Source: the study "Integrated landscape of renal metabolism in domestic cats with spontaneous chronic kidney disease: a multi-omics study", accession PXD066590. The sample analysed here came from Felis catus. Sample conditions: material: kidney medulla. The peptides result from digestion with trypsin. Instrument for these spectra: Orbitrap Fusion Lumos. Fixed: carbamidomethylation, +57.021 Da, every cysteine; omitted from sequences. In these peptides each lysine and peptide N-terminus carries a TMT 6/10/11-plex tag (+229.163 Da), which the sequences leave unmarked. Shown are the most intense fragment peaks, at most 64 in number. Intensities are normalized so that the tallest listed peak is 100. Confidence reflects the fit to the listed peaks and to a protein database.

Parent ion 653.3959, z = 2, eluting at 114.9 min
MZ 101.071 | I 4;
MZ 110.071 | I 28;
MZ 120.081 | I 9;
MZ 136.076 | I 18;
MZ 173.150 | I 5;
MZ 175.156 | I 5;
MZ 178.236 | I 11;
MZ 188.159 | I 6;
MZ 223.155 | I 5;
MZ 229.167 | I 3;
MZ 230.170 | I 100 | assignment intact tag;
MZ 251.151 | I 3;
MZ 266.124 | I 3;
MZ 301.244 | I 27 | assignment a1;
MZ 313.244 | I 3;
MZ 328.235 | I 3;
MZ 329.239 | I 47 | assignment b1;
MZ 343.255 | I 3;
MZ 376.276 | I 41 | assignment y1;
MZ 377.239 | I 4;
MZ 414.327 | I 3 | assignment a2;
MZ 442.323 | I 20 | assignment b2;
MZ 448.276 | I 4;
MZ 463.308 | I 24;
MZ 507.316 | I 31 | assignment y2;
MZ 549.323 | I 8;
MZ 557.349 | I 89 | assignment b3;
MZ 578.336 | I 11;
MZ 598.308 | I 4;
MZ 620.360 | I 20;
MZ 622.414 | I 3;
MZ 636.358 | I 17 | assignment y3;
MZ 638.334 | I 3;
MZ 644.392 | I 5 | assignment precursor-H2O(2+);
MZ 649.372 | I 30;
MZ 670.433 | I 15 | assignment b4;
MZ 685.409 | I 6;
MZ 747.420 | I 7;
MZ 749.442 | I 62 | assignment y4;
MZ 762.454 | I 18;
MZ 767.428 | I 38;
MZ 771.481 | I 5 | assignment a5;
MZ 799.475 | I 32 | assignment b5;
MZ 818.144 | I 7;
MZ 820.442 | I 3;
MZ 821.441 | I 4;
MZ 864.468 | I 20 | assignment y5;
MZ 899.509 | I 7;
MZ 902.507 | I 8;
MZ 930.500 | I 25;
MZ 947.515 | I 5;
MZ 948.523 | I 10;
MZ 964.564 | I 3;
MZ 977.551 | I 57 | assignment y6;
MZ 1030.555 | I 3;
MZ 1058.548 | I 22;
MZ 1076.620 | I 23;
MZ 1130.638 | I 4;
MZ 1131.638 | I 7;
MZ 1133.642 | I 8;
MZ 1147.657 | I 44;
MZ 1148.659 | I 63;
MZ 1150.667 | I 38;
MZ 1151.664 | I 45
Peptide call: VLDLEMK (near certain, 99%)
Elemental formula: C53[13C]8H106N10[15N]2O16S
Calculated mass: 1304.7780 Da
Matched intensity: 48%
Protein match: Annexin (ANXA1, A0ABI7YAP7)
Position in protein: 270-276
Species: Felis catus
Observed mass: 1304.777 Da